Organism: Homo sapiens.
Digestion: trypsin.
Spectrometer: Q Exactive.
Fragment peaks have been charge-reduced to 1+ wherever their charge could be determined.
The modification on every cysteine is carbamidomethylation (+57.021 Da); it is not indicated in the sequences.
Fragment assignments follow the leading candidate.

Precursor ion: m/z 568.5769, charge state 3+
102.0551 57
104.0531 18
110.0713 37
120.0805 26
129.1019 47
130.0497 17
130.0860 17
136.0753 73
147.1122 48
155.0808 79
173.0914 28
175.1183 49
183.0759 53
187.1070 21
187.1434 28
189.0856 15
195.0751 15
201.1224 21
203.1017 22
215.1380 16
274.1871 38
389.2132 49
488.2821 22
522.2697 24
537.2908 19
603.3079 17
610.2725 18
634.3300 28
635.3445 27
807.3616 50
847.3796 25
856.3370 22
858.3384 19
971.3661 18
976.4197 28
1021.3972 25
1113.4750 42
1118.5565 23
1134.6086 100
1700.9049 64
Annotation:
* 175.1183 = y1 +R
* 274.1871 = y2 +V
* 389.2132 = y3 +D
* 488.2821 = y4 +V
* 603.3079 = y5 +D
* 847.3796 = y7 +ED
* 976.4197 = y8 +E
* 1113.4750 = y9 +H
* 183.0759 = b2-H2O
* 102.0551 = a1
* 173.0914 = a2
* 110.0713 = immonium H
* 120.0805 = immonium F
Ranking:
1) EAENFHEEDDVDVR [99%]
Modified residues: none
Calculated monoisotopic mass: 1702.7071 Da
Mass error: +1.1 ppm
Backbone bonds with an ion: 8 of 13
From protein: Nexilin (NEXN, Q0ZGT2)
Position in protein: 485-498